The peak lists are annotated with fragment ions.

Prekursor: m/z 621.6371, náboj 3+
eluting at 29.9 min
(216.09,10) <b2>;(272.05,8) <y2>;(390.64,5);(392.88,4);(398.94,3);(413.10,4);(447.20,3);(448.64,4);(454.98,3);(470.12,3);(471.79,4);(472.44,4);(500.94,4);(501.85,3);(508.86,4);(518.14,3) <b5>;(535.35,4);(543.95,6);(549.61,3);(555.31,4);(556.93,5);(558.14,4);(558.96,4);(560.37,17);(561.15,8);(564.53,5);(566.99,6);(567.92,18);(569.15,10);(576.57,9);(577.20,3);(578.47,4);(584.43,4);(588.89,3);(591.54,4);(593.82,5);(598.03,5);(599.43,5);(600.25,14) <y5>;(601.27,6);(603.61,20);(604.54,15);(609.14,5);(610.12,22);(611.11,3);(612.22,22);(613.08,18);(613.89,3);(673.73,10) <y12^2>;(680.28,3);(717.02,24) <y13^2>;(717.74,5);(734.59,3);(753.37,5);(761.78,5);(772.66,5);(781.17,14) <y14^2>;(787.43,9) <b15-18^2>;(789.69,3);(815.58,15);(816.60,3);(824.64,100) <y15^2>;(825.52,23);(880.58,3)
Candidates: {"SQSQSTEDTDLAKAEPR": 0.99}
Formula: C74H123N23O33; Monoisotopic mass: 1861.8654 Da; Intensity explained: 34%; Bonds covered: 6 of 16; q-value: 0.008; Residues whose order the peaks leave open: S1-Q2, T6-A12, K13-E15, P16-R17

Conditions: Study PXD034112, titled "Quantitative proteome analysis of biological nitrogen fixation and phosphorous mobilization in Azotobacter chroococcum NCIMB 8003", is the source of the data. The sample: organism: Azotobacter chroococcum; strain: NCIMB 8003; material: cells. Digestion: trypsin. The spectra come from Orbitrap Fusion, and fragmentation was by CID. Fragments were measured at unit resolution, so match them within 0.5 m/z.